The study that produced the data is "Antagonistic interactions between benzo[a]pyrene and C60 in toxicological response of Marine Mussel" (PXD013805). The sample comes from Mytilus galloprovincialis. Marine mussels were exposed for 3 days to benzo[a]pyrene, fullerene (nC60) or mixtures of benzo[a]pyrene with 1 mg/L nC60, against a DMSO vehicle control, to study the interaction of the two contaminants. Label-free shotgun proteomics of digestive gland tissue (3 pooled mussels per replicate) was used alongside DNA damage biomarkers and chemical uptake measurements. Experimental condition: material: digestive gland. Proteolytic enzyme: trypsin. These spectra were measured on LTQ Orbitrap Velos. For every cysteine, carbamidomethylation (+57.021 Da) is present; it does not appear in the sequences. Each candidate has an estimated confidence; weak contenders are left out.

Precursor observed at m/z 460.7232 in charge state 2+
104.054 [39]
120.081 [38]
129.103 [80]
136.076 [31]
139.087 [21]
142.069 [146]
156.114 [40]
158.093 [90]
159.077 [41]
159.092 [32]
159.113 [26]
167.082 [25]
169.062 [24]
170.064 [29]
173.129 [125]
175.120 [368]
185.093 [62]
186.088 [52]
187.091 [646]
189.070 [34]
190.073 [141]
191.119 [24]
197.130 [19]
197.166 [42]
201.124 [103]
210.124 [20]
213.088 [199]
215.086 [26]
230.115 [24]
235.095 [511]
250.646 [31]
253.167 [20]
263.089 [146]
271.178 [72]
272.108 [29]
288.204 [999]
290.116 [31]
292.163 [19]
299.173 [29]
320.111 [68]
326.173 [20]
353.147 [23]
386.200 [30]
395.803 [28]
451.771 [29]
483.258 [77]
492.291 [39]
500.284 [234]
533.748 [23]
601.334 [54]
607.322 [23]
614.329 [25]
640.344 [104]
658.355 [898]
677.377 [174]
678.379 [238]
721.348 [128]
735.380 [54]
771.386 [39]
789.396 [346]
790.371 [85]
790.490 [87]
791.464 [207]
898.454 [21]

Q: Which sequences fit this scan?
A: MMGTPDIR (near certain, 99%)

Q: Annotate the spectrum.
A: y2 (288.204), y6 (658.355), a2 (235.095), y1 (175.120), y7 (789.396), y4 (500.284), int. PD (213.088), b2 (263.089), y6-H2O (640.344), y1-NH3 (158.093), y4-NH3 (483.258), y2-NH3 (271.178), b3 (320.111), int. PD-CO (185.093), y5 (601.334), int. GT (159.077), M immonium (104.054), y7-H2O (771.386), int. MG (189.070), int. MGT (290.116), y4++ (250.646), int. MGT-H2O (272.108), int. PDI (326.173), y5-H2O++ (292.163)

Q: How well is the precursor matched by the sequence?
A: Error +6.8 ppm vs. calculated m/z 460.7201.